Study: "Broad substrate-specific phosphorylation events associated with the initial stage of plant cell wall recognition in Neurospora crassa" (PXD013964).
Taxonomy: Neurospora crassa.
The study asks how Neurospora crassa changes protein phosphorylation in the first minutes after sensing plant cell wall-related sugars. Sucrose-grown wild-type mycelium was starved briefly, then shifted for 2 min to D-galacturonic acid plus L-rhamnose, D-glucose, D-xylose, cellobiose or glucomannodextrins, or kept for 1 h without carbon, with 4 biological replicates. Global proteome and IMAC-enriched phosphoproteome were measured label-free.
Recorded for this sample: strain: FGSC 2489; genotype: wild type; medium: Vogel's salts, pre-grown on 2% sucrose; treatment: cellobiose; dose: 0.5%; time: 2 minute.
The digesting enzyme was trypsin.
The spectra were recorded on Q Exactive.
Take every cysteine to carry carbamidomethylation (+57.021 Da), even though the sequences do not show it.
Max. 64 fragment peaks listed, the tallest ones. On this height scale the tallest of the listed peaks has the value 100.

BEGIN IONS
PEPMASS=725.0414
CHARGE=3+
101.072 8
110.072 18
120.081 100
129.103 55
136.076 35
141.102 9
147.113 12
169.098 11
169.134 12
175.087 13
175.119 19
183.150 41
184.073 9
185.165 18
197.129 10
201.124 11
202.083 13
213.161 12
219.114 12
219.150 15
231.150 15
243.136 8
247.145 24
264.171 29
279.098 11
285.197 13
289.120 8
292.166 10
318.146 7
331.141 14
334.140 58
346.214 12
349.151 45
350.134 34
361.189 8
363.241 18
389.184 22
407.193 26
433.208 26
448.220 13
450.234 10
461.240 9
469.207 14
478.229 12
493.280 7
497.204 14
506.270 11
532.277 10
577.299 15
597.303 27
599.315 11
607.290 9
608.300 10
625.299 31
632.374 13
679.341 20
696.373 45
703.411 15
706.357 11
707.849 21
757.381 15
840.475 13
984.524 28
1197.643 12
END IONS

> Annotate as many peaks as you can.
- 175.119: y1
- 632.374: y6
- 703.411: y7
- 840.475: y8
- 984.524: y10
- 1197.643: y13
- 599.315: y13++
- 679.341: y14++
- 707.849: y15++
- 757.381: y16++
- 202.083: b2
- 349.151: b3
- 448.220: b4
- 184.073: b2-H2O
- 331.141: b3-H2O
- 346.214: int. FVV
- 110.072: H immonium
- 120.081: F immonium

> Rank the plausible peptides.
NSFVVIVGCGGVGSHAATTLAR, 99%